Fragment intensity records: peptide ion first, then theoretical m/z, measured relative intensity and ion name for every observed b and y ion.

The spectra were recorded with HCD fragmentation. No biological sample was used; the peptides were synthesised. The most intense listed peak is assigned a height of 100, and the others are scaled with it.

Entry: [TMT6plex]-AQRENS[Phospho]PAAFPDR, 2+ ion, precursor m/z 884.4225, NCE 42
175.119 100 (y1), 301.207 15 (b1),
387.199 26 (y3), 429.266 13 (b2),
534.267 11 (y4), 585.367 10 (b3),
605.304 6 (y5), 714.410 8 (b4),
773.394 35 (y7), 828.453 7 (b5)

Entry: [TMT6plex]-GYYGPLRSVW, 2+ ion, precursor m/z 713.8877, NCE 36
205.097 20 (y1), 287.192 22 (b1),
304.166 4 (y2), 450.255 34 (b2),
518.792 52 (b7^2+), 547.299 8 (y4),
562.309 26 (b8^2+), 611.843 20 (b9^2+),
613.318 37 (b3), 660.383 2 (y5),
670.340 100 (b4), 757.436 10 (y6),
767.393 5 (b5), 814.457 23 (y7),
880.477 25 (b6), 977.520 23 (y8),
1036.578 2 (b7), 1123.610 2 (b8),
1140.584 12 (y9)

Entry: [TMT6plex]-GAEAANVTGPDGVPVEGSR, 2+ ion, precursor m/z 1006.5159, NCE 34
175.119 10 (y1), 262.151 2 (y2),
287.192 8 (b1), 319.172 31 (y3),
358.229 11 (b2), 448.215 5 (y4),
487.271 34 (b3), 547.283 2 (y5),
558.308 26 (b4), 629.346 24 (b5),
644.336 38 (y6), 743.389 40 (b6),
800.426 100 (y8), 842.457 33 (b7),
943.505 21 (b8), 1000.526 12 (b9),
1012.506 10 (y10), 1069.527 18 (y11),
1170.575 22 (y12), 1212.606 29 (b11),
1269.627 13 (b12), 1368.696 13 (b13),
1383.686 8 (y14), 1454.723 6 (y15),
1525.760 5 (y16), 1564.817 1 (b15),
1654.803 2 (y17), 1693.859 1 (b16)

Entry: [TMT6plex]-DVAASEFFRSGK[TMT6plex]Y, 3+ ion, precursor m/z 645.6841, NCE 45
182.081 2 (y1), 345.197 100 (b1),
420.250 2 (y5^2+), 444.266 41 (b2),
493.785 2 (y6^2+), 515.303 49 (b3),
539.339 6 (y2), 567.319 8 (y7^2+),
586.340 41 (b4), 596.361 18 (y3),
626.830 2 (b9^2+), 631.840 1 (y8^2+),
673.372 27 (b5), 675.356 1 (y9^2+),
683.393 30 (y4), 710.875 1 (y10^2+),
746.393 2 (y11^2+), 795.927 6 (y12^2+),
802.414 31 (b6), 949.483 8 (b7),
986.562 1 (y6), 1096.551 3 (b8),
1262.673 1 (y8), 1349.705 1 (y9),
1420.742 1 (y10)

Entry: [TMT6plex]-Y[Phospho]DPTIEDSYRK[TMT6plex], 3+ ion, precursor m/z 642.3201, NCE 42
266.692 3 (y2^2+), 348.224 4 (y3^2+),
376.276 51 (y1), 391.740 78 (y4^2+),
449.253 21 (y5^2+), 473.200 16 (b1),
513.775 5 (y6^2+), 532.377 3 (y2),
570.317 8 (y7^2+), 588.227 100 (b2),
620.840 5 (y8^2+), 669.367 73 (y9^2+),
685.280 3 (b3), 726.880 5 (y10^2+),
775.342 3 (b10^2+), 782.472 6 (y4),
786.327 21 (b4), 897.499 4 (y5),
899.411 5 (b5), 1026.542 4 (y6),
1028.454 2 (b6), 1143.481 7 (b7),
1240.673 3 (y8), 1337.726 3 (y9)

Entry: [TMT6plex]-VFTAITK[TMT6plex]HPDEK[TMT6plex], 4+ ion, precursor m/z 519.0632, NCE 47
329.239 82 (b1), 359.203 14 (y4^2+),
376.276 64 (y1), 427.732 2 (y5^2+),
476.307 50 (b2), 505.318 100 (y2),
533.315 12 (y10^3+), 577.355 60 (b3),
606.361 3 (y6^2+), 610.394 21 (b7^2+),
620.345 88 (y3), 648.392 67 (b4),
656.885 3 (y7^2+), 678.924 2 (b8^2+),
717.398 52 (y4), 761.476 20 (b5),
854.457 4 (y5), 862.524 7 (b6)

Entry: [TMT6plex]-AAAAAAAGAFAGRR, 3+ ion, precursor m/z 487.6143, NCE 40
175.119 52 (y1), 230.143 4 (y4^2+),
301.207 10 (b1), 303.677 6 (y5^2+),
331.220 2 (y2), 339.196 5 (y6^2+),
367.706 10 (y7^2+), 372.244 18 (b2),
388.242 7 (y3), 403.225 8 (y8^2+),
438.744 6 (y9^2+), 443.282 50 (b3),
459.279 11 (y4), 474.262 4 (y10^2+),
509.781 4 (y11^2+), 514.319 96 (b4),
545.299 5 (y12^2+), 580.818 9 (y13^2+),
585.356 100 (b5), 606.347 9 (y5),
643.862 5 (b13^2+), 656.393 42 (b6),
677.384 4 (y6), 727.430 6 (b7),
734.406 12 (y7), 784.451 11 (b8),
805.443 6 (y8), 855.489 6 (b9),
876.480 4 (y9), 947.517 2 (y10),
1002.557 2 (b10), 1018.554 2 (y11)

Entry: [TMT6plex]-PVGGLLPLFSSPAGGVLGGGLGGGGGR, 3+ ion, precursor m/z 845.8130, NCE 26
175.119 4 (y1), 346.183 4 (y4),
403.205 10 (y5), 429.233 4 (y11^2+),
460.226 9 (y6), 535.789 3 (y14^2+),
573.310 4 (y7), 619.834 72 (y16^2+),
630.332 8 (y8), 653.418 15 (b5),
663.350 13 (y17^2+), 687.353 18 (y9),
744.375 54 (y10), 766.502 100 (b6),
836.942 4 (y20^2+), 857.459 52 (y11),
885.468 12 (y21^2+), 956.527 9 (y12),
976.639 36 (b8), 1013.549 13 (y13),
1070.570 22 (y14), 1123.708 20 (b9),
1141.607 6 (y15), 1210.740 14 (b10),
1238.660 64 (y16), 1297.772 43 (b11),
1325.692 8 (y17), 1412.724 8 (y18)